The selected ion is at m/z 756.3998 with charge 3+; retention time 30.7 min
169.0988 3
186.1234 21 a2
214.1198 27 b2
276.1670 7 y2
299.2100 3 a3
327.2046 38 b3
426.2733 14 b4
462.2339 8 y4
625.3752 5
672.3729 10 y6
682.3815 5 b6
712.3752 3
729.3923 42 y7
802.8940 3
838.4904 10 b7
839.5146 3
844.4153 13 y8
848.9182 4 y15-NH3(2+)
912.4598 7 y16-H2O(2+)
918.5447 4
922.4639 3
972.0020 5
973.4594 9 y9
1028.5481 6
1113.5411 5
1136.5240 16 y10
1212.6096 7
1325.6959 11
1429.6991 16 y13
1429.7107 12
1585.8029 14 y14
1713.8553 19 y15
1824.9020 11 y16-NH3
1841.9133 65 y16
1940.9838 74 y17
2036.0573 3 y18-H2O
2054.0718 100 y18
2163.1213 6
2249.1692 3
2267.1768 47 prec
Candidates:
1. NVLVQQRPPVYEDGPLGETR (confidence 0.99)
Theoretical neutral mass: 2266.1706 Da | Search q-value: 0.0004 | Protein's organism: Trypanosoma brucei | Precursor neutral mass: 2266.178 Da | Residues the ladder does not order: N1-V2, P8-V10, P15-L16, G17-E18, T19-R20

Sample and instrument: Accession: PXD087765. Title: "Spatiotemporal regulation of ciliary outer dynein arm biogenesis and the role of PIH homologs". Biological source: Trypanosoma brucei. The study examines how PIH proteins, acting as cytoplasmic assembly factors, contribute to outer dynein arm assembly in Trypanosoma brucei. Proximity labelling (BioID) of four PIH proteins was performed, and cytosolic outer dynein arm complexes were pulled down via YFP-tagged intermediate chain IC1 from wild-type and PIH1D1 RNAi-depleted cells (72 h induction) to identify interactors. Sample conditions: genotype: PIH1D1 RNAi knockdown. Digest: trypsin. Instrument = TripleTOF 5600.